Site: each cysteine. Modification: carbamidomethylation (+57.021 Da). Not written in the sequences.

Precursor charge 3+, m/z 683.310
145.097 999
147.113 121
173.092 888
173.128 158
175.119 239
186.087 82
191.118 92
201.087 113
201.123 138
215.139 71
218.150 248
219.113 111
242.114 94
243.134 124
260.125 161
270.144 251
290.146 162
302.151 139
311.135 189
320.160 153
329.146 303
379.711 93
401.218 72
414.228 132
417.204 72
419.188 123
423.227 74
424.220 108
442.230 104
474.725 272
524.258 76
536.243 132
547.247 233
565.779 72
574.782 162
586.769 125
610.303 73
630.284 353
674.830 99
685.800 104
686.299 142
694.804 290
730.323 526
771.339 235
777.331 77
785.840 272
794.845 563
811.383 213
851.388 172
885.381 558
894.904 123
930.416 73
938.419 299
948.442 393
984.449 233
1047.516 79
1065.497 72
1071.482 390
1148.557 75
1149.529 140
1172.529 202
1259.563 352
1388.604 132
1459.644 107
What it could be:
- TASSIEAESTSVNSHQEDR [0.99]
Modified residues: none
Calculated monoisotopic mass: 2046.9090 Da
Share of listed intensity explained: 71%
Bonds covered: 16 of 18
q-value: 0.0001
From protein: Ankyrin repeat protein 1 (GL50803_0017551, A8BPT2)
Position in protein: 523-541
Order taken from the database: T1-A2, S14-H15
Ions assigned: 145.097 = a2 | 173.092 = b2 | 173.128 = int(SI-CO) | 175.119 = y1 | 201.087 = int(EA) | 201.123 = int(SI) | 215.139 = int(IE-CO) | 242.114 = b3-H2O | 243.134 = int(IE) | 260.125 = b3 | 290.146 = y2 | 329.146 = b4-H2O | 419.188 = y3 | 442.230 = b5-H2O | 536.243 = y9++ | 547.247 = y4 | 586.769 = y10++ | 630.284 = y11++ | 685.800 = y12-H2O++ | 686.299 = y12-H2O++ iso1 | 694.804 = y12++ | 730.323 = y13++ | 771.339 = y6 | 785.840 = y14-H2O++ | 794.845 = y14++ | 851.388 = y15++ | 885.381 = y7 | 894.904 = y16++ | 938.419 = y17++ | 984.449 = y8 | 1071.482 = y9 | 1172.529 = y10 | 1259.563 = y11 | 1388.604 = y12 | 1459.644 = y13

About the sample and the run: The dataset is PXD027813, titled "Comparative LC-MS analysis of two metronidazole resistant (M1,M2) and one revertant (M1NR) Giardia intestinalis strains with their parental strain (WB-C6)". The sample originates from Giardia lamblia ATCC 50803. Recorded for this sample: material: trophozoite cells; medium: TYI-S-33; strain: WB-C6; genotype: parental, metronidazole sensitive. The digest was prepared with trypsin. Instrument: Q Exactive Plus; fragmentation: HCD.